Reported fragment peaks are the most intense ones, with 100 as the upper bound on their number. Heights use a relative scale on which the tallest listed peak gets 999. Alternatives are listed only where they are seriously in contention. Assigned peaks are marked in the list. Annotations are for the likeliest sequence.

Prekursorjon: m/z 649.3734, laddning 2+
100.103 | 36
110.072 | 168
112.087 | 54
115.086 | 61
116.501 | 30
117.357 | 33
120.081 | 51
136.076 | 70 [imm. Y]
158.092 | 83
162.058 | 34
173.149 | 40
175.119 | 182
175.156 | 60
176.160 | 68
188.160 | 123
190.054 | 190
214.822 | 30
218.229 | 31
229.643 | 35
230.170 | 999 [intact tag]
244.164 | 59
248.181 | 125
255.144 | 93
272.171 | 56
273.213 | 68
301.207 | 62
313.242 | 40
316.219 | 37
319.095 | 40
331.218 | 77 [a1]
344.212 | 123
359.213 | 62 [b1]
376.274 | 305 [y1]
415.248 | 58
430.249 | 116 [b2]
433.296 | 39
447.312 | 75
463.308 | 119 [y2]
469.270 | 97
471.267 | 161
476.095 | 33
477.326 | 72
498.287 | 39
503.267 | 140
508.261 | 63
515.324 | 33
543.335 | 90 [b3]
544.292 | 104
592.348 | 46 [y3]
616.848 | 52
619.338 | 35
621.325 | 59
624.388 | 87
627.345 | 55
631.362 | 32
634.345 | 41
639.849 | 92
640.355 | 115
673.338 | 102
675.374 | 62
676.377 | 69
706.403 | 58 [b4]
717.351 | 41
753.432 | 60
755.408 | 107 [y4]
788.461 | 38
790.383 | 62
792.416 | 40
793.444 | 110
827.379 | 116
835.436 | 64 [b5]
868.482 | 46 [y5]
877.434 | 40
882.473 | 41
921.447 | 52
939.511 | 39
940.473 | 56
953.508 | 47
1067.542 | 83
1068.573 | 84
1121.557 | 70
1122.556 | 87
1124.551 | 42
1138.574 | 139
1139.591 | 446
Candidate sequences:
1) [TMT6plex]-EAIYESK[TMT6plex]	very strong, 99%
Modified residues: a TMT 6/10/11-plex tag on the N-terminus and a TMT 6/10/11-plex tag on K7
Monoisotopic mass: 1296.7331 Da
Precursor error: -0.7 ppm
Bonds covered: 6 of 6
Neutral mass: 1296.732 Da
Probable second peptide in the scan: [TMT6plex]-NAEEFTK[TMT6plex], 2+, precursor 648.86. Ions: b2 415.25, b3 544.29, y3 624.39, b4 673.34, y4 753.43, y5 882.47, b6 921.45, y6 953.51

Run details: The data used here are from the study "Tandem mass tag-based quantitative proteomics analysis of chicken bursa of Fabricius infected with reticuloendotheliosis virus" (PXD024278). The origin of the sample is Gallus gallus. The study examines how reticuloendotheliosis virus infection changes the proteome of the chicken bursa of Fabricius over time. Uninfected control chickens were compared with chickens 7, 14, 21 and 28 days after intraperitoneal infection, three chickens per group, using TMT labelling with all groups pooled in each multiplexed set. Protein digestion was performed with trypsin. For these measurements the instrument was Q Exactive Plus and fragmentation was done by HCD.